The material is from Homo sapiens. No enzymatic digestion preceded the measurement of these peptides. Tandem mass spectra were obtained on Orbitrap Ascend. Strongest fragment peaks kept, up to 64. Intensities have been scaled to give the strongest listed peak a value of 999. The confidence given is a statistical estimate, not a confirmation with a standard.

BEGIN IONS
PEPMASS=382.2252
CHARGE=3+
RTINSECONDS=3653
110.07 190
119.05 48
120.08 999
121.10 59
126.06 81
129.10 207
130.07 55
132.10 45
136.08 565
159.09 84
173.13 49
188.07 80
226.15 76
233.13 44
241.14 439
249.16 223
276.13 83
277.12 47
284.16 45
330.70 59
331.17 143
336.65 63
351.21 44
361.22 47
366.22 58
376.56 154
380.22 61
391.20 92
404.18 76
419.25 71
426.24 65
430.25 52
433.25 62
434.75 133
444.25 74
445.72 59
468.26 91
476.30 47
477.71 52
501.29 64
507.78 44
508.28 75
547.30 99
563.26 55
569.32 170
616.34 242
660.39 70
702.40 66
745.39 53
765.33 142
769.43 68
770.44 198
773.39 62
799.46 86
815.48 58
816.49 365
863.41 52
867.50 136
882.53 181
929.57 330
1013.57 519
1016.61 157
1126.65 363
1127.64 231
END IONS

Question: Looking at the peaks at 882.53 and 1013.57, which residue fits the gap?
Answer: That is a gap of 131.04, so it matches methionine (M) (residue mass 131.04).

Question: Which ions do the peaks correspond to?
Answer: [(132.10, "y(1) +L"), (419.25, "y(3) +RM"), (547.30, "y(4) +Q"), (660.39, "y(5) +I"), (330.70, "y(5)++"), (816.49, "y(6) +R"), (929.57, "y(7) +I"), (1016.61, "y(8) +S"), (882.53, "b(7)"), (1013.57, "b(8) +M"), (799.46, "y(6)-NH3"), (468.26, "b(4)-NH3"), (433.25, "b(7)-NH3++")]

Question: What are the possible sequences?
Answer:
1. QSIRIQRML [very strong, 99%]

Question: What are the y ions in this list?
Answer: y1, y3, y4, y5, y6, y7 and y8.

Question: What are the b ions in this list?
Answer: b7 and b8.

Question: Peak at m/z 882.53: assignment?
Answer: What appears at m/z 882.53 is b(7), namely the first 7 residues (QSIRIQR), charge 1+.